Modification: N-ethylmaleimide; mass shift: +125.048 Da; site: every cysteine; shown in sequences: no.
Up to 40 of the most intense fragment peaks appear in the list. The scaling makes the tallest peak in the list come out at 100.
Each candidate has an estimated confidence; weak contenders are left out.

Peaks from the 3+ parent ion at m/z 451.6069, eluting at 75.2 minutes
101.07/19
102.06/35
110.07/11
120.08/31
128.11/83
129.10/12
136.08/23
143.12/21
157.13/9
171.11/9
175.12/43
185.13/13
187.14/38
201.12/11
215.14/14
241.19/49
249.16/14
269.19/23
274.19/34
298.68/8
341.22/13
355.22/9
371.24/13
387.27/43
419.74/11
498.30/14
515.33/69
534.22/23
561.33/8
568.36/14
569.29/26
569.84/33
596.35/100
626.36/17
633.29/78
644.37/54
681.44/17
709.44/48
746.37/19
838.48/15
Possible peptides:
#1 TIRPGALEQIVR (0.99)
PTMs: none | Formula: C59H105N19O17 | Backbone bonds with an ion: 8 of 11 | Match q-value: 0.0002 | Precursor neutral mass: 1351.799 Da | Stretches of unproven order: T1-I2, P4-A6
Identified fragments:
y1 175.12
y2 274.19
y3 387.27
y4 515.33
y5 644.37
y10(2+) 569.84
b2 215.14
b3 371.24
b6 596.35
b6(2+) 298.68
b7 709.44
b7(2+) 355.22
b8 838.48
b8(2+) 419.74
y4-NH3 498.30
y5-H2O 626.36
y10-NH3(2+) 561.33
a2 187.14
a6 568.36
a7 681.44
int. AL-CO 157.13
int. AL 185.13
Imm-Q 101.07
Imm-E 102.06

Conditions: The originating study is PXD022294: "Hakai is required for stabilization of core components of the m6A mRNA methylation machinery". This one is from Drosophila melanogaster. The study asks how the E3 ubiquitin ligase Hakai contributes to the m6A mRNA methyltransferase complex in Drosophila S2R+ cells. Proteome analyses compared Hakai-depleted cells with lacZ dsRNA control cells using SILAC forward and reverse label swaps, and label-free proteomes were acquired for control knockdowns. Digestion: trypsin. Measured on Q Exactive Plus (HCD).